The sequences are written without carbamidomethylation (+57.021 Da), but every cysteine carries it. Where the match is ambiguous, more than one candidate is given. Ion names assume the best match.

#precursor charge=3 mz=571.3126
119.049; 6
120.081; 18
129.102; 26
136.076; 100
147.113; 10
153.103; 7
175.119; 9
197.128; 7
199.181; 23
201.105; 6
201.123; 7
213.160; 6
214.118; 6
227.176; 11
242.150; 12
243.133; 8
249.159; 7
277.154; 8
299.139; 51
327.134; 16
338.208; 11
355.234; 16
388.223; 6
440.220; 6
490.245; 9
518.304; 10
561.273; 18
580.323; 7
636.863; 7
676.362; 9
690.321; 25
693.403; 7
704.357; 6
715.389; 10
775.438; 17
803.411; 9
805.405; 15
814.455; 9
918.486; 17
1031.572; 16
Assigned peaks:
* 147.113 = y1
* 676.362 = y6
* 805.405 = y7
* 918.486 = y8
* 1031.572 = y9
* 580.323 = y10²⁺
* 636.863 = y11²⁺
* 693.403 = y12²⁺
* 327.134 = b2
* 440.220 = b3
* 129.102 = y1-H2O
* 299.139 = a2
* 199.181 = LI-CO internal
* 227.176 = LI internal
* 242.150 = IQ internal
* 243.133 = LE internal
* 249.159 = YL-CO internal
* 277.154 = YL internal
* 355.234 = LIQ internal
* 136.076 = imm Y
Possible peptides: {"YYLIQLLEDNTAKK": "high"}
Mods: none; Formula: C79H126N18O24; Calculated mass: 1710.9192 Da; Explained intensity: 65%; Observed mass: 1710.916 Da

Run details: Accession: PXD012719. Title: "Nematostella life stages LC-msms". The analysed material came from Nematostella vectensis. Digestion: trypsin. MS2 spectra: HCD, acquired on Q Exactive.